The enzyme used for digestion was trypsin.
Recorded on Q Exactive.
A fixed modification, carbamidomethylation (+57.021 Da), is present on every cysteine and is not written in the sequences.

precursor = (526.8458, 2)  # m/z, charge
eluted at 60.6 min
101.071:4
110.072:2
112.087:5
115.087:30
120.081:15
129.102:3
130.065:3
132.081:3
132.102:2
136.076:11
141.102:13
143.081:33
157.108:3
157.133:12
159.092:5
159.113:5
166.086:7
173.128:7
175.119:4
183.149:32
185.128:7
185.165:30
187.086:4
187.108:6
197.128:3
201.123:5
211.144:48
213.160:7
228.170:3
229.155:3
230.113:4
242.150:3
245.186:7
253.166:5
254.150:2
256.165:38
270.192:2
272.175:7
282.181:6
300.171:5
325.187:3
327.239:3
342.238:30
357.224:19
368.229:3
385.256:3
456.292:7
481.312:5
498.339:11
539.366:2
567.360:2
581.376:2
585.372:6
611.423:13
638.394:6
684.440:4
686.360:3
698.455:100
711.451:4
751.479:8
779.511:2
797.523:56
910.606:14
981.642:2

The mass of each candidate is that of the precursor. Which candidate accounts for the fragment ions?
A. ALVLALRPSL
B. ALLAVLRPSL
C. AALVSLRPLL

Option C: AALVSLRPLL. Matched b and y ion counts: 5 for A, 5 for B and 12 for C.

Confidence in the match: near certain
Fragment annotation:
imm. R-NH3 112.087
a2 115.087
y1 132.102
b2 143.081
AL-CO internal 157.133
VS-CO internal 159.113
SL-CO internal 173.128
PL-CO internal 183.149
AL internal 185.128
LV-CO internal 185.165
VS internal 187.108
SL internal 201.123
PL internal 211.144
LV internal 213.160
a3 228.170
y2 245.186
b3 256.165
LR internal 270.192
y3 342.238
SLR internal 357.224
VSLR internal 456.292
y4-NH3 481.312
y4 498.339
y5 611.423
y6 698.455
b7 711.451
y7-H2O 779.511
y7 797.523
y8 910.606
y9 981.642